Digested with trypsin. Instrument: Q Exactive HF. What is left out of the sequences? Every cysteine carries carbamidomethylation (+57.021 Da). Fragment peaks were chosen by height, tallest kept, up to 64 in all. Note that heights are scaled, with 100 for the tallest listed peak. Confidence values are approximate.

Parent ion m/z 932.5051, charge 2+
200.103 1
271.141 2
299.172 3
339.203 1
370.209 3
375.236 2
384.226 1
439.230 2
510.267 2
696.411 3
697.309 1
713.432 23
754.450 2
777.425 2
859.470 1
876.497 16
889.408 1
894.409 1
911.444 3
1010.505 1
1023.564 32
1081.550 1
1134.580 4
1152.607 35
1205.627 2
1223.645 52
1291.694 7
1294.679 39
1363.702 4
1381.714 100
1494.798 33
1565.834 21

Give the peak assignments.
375.236 -> y3+, 713.432 -> y6+, 876.497 -> y7+, 1023.564 -> y8+, 1152.607 -> y9+, 1223.645 -> y10+, 1294.679 -> y11+, 1381.714 -> y12+, 1494.798 -> y13+, 1565.834 -> y14+, 299.172 -> b3+, 370.209 -> b4+, 696.411 -> y6-NH3+, 859.470 -> y7-NH3+, 1205.627 -> y10-H2O+, 1363.702 -> y12-H2O+, 200.103 -> int AQ, 271.141 -> int AQA, 339.203 -> int PQI, 384.226 -> int AQAL

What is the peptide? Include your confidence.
{"VAQALSAAEFYPQILSR": "confident"}